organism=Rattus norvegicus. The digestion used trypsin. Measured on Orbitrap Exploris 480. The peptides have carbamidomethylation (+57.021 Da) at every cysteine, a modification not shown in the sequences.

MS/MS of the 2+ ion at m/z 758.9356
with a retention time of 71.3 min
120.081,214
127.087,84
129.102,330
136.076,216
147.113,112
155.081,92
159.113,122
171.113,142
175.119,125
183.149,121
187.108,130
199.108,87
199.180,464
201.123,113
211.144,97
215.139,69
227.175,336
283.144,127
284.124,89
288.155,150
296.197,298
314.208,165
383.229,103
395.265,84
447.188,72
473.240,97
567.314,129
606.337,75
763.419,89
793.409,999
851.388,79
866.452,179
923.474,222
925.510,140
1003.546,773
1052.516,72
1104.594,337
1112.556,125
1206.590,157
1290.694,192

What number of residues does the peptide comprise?
Residue count: 14.

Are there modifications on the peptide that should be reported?
No, none.

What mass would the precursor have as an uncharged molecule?
A neutral mass of 1515.857 Da follows from (m/z − 1.00728) × 2.

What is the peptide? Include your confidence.
- LLSVTPIPEGYSIK (0.99)

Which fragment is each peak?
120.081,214 n/a
127.087,84 n/a
129.102,330 y_1-H2O
136.076,216 immonium Y
147.113,112 y_1
155.081,92 n/a
159.113,122 int(SV-CO)
171.113,142 int(TP-CO)
175.119,125 n/a
183.149,121 int(PI-CO)
187.108,130 int(SV)
199.108,87 int(TP)
199.180,464 a_2
201.123,113 int(LS)
211.144,97 int(PI)
215.139,69 n/a
227.175,336 b_2
283.144,127 n/a
284.124,89 int(PEG)
288.155,150 int(SVT)
296.197,298 b_3-H2O
314.208,165 b_3
383.229,103 n/a
395.265,84 b_4-H2O
447.188,72 int(PEGY)
473.240,97 n/a
567.314,129 y_5
606.337,75 n/a
763.419,89 n/a
793.409,999 y_7
851.388,79 n/a
866.452,179 n/a
923.474,222 n/a
925.510,140 n/a
1003.546,773 y_9
1052.516,72 n/a
1104.594,337 y_10
1112.556,125 n/a
1206.590,157 n/a
1290.694,192 y_12
Apparently also in the isolation window: FYGPEGPYGVFAGR, 2+, precursor 758.86. Ions: y_1 at 175.119, y_6 at 606.337, y_8 at 866.452, y_9 at 923.474, y_10 at 1052.516, y_12 at 1206.590